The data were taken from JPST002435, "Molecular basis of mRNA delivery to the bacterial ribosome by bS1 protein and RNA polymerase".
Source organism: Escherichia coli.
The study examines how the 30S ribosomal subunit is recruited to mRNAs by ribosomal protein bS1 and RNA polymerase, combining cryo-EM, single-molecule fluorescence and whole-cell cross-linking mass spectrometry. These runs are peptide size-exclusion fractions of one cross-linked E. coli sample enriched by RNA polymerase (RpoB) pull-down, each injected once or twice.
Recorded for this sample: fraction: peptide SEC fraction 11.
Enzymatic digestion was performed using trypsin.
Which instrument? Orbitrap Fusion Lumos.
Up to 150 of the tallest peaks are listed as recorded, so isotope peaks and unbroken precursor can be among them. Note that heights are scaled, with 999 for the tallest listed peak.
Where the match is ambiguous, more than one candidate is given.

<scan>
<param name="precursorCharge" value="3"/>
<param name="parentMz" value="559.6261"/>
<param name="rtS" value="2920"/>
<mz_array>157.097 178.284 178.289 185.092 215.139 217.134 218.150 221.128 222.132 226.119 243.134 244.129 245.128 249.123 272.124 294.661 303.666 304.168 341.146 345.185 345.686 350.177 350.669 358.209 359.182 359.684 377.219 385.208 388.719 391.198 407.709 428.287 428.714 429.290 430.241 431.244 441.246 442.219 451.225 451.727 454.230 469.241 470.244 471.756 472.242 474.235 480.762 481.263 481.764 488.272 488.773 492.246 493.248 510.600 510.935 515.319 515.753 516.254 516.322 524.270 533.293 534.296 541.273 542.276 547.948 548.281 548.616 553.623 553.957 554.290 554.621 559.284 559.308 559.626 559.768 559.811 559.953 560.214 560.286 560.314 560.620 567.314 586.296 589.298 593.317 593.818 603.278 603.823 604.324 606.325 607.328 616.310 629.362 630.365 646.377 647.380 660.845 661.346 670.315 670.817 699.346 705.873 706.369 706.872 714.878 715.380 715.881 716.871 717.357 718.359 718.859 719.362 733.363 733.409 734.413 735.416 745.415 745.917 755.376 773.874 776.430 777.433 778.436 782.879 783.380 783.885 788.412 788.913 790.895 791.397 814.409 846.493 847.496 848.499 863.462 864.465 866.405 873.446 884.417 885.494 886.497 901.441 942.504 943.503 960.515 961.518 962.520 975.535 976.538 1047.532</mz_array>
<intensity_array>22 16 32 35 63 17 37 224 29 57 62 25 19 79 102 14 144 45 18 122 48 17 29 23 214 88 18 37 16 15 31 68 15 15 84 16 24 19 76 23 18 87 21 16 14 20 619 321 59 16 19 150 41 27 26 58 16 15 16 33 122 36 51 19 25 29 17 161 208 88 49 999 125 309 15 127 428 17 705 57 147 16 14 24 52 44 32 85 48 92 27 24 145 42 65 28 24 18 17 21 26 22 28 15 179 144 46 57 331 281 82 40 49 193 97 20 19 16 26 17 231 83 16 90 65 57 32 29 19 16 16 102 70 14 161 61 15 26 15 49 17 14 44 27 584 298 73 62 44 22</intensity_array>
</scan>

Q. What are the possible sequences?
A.
  TFKDPQPSFNSPIAK, firm, 99%

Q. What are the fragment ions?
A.
  480.762 y9^2+
  960.515 y9
  717.357 b6
  481.263 y9^2+ isotope
  559.626 p^3+
  961.518 y9 isotope
  718.359 b6 isotope
  776.430 y7
  221.128 a2
  359.182 b6^2+
  553.957 p-NH3^3+
  714.878 y13^2+
  863.462 y8
  553.623 p-H2O^3+
  492.246 b4
  629.362 y6
  715.380 y13^2+ isotope
  359.684 b6^2+ isotope
  554.290 p-NH3^3+ isotope
  469.241 int. KDPQ
  777.433 y7 isotope
  249.123 b2
  451.225 b8^2+
  962.520 y9 2nd isotope
  428.287 y4
  864.465 y8 isotope
  481.764 y9^2+ 2nd isotope
  515.319 y5
  226.119 int. PQ
  593.317 y11^2+
  554.621 p-NH3^3+ 2nd isotope
  715.881 y13^2+ 2nd isotope
  942.504 y9-H2O
  593.818 y11^2+ isotope
  630.365 y6 isotope
  493.248 b4 isotope
  719.362 b6 2nd isotope
  218.150 y2
  185.092 int. PS
  788.412 y14^2+
  407.709 b7^2+
  350.669 b6-NH3^2+
  222.132 a2 isotope
  788.913 y14^2+ isotope
  706.369 y13-NH3^2+
  943.503 y9-H2O isotope
  873.446 a8
  699.346 b6-H2O
  244.129 int. KD
  589.298 b5
  451.727 b8^2+ isotope
  157.097 int. PS-CO
  705.873 y13-H2O^2+
  470.244 int. KDPQ isotope
  474.235 b4-H2O
  442.219 b8-H2O^2+
  377.219 b3
  341.146 int. DPQ
  350.177 b6-H2O^2+
  516.322 y5 isotope
  388.719 y7^2+
  814.409 b7
  515.753 b9-H2O^2+
  471.756 y9-H2O^2+
  778.436 y7 2nd isotope
  884.417 b8-NH3
  516.254 b9-H2O^2+ isotope
  706.872 y13-NH3^2+ isotope
  391.198 int. FKD
  429.290 y4 isotope
  901.441 b8